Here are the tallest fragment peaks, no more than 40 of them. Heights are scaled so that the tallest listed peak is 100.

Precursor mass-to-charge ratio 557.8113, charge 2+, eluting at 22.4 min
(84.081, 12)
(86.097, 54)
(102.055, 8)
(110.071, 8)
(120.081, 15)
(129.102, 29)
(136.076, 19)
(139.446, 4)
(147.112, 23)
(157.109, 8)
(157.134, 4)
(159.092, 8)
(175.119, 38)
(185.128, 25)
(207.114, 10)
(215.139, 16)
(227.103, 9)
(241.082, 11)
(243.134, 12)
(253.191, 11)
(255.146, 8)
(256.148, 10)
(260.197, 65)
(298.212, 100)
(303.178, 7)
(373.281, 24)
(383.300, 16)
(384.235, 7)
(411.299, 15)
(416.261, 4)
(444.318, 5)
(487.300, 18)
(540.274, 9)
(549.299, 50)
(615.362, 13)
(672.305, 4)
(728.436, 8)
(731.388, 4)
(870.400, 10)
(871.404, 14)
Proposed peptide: RLNPLTNMR, 0.90
Modifications: none
Elemental formula: C46H83N17O13S
Calculated monoisotopic mass: 1113.6077 Da
Error: +0.3 ppm
From protein: Large ribosomal subunit protein uL4 C-terminal domain-containing protein (PSYICH_LOCUS5565, A0A9P0CRF0)
Residues: 318-326
Neutral mass: 1113.608 Da
Matched peaks: 86.097 -> imm(L/I); 157.109 -> y1-H2O; 175.119 -> y1; 384.235 -> b3; 549.299 -> precursor-NH3^2; 731.388 -> y6

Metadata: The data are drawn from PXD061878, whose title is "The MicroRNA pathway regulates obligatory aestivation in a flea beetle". Sample organism: Psylliodes chrysocephalus. Recorded for this sample: material: whole body, adult females (pool of 4). Proteins were digested with trypsin. The instrument was Q Exactive, and the fragmentation method was HCD.